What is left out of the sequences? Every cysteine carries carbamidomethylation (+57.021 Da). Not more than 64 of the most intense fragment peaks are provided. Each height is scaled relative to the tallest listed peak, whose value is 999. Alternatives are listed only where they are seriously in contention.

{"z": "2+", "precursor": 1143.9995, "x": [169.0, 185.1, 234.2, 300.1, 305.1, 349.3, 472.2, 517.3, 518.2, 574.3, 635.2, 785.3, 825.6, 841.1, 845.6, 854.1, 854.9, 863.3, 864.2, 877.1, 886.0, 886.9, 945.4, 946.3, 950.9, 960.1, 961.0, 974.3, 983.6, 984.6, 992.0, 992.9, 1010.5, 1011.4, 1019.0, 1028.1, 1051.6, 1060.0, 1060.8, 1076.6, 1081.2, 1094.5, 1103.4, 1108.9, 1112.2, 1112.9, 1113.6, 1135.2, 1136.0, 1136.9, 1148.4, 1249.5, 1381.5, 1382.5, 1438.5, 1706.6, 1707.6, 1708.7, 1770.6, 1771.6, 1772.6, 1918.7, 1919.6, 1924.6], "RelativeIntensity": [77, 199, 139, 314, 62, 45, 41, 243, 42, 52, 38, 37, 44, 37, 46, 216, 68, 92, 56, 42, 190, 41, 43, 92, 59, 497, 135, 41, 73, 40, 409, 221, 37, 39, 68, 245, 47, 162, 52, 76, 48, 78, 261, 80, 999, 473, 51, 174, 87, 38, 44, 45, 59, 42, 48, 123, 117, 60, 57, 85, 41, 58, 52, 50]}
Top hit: APK(+8)PDGPGGGPGGSHM(ox)GGNYGDDR(+10)
Confidence: 99%
Modifications: a heavy SILAC label on K3, oxidation on M16 and a heavy SILAC label on R24 | Chemical formula: C80[13C]12H137N25[15N]6O35S | Error: +0.3 ppm | Intensity explained: 30% | Source protein: RNA-binding protein FUS (FUS, P35637) | Location: 449-472 | Protein's organism: Homo sapiens | Observed mass: 2285.984 Da | Order not fixed by the main ion series: A1-P2, P4-D5, P7-G9, G10-H15, G17-N19, G21-D22
Fragment assignments:
y1	185.1
y2	300.1
y4	472.2
y5	635.2
y8	863.3
y9	1010.5
y19	1770.6
y19^2	886.0
y21^2	992.0
y22^2	1060.0
b2	169.0
b3	305.1
b5	517.3
b6	574.3
b9	785.3
parent-H2O^2	1135.2
b5 13C	518.2
y8 13C	864.2

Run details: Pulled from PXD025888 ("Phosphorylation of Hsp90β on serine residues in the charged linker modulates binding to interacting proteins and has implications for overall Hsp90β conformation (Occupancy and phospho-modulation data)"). The sample was sourced from Homo sapiens. Run on Orbitrap Fusion. The fragment scans are low resolution (about ±0.5 m/z).